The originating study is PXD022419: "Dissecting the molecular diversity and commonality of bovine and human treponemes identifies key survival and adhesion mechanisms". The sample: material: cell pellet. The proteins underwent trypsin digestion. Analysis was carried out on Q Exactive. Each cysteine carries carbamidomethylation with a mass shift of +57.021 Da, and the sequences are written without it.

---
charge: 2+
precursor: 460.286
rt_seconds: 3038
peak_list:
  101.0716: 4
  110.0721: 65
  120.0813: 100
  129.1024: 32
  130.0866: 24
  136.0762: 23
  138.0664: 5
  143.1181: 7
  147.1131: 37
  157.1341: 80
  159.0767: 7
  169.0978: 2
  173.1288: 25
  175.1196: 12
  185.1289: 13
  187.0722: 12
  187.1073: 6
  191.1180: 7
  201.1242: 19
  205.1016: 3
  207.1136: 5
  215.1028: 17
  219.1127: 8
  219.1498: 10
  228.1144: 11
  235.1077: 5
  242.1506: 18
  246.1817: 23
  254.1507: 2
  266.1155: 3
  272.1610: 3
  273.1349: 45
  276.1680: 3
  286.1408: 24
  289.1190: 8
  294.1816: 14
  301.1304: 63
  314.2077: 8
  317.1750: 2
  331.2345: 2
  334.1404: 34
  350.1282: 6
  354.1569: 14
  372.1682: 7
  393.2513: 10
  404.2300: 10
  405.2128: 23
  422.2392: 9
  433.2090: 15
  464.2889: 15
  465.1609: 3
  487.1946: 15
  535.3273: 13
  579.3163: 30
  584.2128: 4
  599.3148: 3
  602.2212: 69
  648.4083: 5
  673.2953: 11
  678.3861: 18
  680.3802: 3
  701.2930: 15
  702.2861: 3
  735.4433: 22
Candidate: AISIIQFK
Conf.: 99%
PTMs: none; Calculated monoisotopic mass: 918.5539 Da; Bonds covered: 6 of 7; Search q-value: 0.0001; Protein: Fructose-1,6-bisphosphatase class 3 (HMPREF9195_00893, A0AA87NTV5); Observed mass: 918.557 Da
Ion assignments: imm Q (101.0716), imm F (120.0813), y1-H2O+ (129.1024), y1-NH3+ (130.0866), y1+ (147.1131), a2+ (157.1341), b2+ (185.1289), b3-H2O+ (254.1507), b3+ (272.1610), y2+ (294.1816), internal-ISI (314.2077), y3-H2O+ (404.2300), y3-NH3+ (405.2128), y3+ (422.2392), y4+ (535.3273), y5+ (648.4083), y6+ (735.4433)
Probably co-isolated: HYADDVVDAFVK (3+, m/z 460.23): y2+ (246.1817), b2+ (301.1304), b3+ (372.1682), y3+ (393.2513), y4+ (464.2889), b4+ (487.1946), y5+ (579.3163), b5+ (602.2212), y6+ (678.3861), b6+ (701.2930)